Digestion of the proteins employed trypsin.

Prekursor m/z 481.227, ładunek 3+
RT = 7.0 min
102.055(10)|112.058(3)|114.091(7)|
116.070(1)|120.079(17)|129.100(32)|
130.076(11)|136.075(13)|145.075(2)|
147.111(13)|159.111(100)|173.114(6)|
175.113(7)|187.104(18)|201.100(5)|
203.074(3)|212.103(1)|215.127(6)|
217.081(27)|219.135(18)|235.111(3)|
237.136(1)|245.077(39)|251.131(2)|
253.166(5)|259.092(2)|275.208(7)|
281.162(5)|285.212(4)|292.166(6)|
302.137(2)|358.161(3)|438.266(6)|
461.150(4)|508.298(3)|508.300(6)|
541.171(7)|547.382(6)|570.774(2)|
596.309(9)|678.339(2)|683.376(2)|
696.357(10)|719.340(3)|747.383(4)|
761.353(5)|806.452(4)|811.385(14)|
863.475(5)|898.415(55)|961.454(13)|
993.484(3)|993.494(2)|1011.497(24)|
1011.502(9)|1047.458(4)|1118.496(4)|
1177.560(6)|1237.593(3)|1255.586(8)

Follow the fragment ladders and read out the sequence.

Given a precursor m/z of 481.227 and a charge of 3+, the neutral mass equals 1440.659 Da.

y ions in order from the C-terminus, measured from water plus a proton (19.018):
y1 147.111: +128.093 = K
y2 275.208: +128.097 = K
y3 438.266: +163.058 = Y
y5 696.357: +258.091 = perhaps E + E
y6 811.385: +115.028 = D
y7 898.415: +87.030 = S
y8 1011.497: +113.082 = L/I
y10 1255.586: +244.089 = a gap that could be D + E, or M(+15.99) + P
MH+ exceeds the last y ion by 186.08, corresponding to a gap that could be W, or A + D, or E + G, or S + V

b series, read from the N-terminus, beginning at a proton (1.007):
b(n) 187.104: +186.097 = a gap that could be W, or S + V
b(n) 302.137: +115.033 = D

Joining the ladders at b 302.137 and y 1011.497: 129.04 = E

That gives [186.097 Da]DELSD[258.091 Da]YKK; these steps do not settle the rest. Leu and Ile weigh the same, so both are written L.

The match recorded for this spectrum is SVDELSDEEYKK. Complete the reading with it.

Gap 186.097 -> SV (186.100)
Gap 258.091 -> EE (258.085)
Calculated mass 1440.662 Da; observed 1440.659 Da.

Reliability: confident, 99%
Annotation:
- a2, 159.11
- y7, 898.42
- internal DE, 245.08
- internal DE-CO, 217.08
- y8, 1011.50
- b2, 187.10
- y6, 811.39
- imm Y, 136.08
- y1, 147.11
- y5, 696.36
- imm E, 102.06
- y10, 1255.59
- y2, 275.21
- y3, 438.27
- internal YK, 292.17
- internal SDEE, 461.15
- internal DEL, 358.16
- y8-H2O, 993.48
- y5-H2O, 678.34
- y9^2, 570.77
- b3, 302.14
- internal EE, 259.09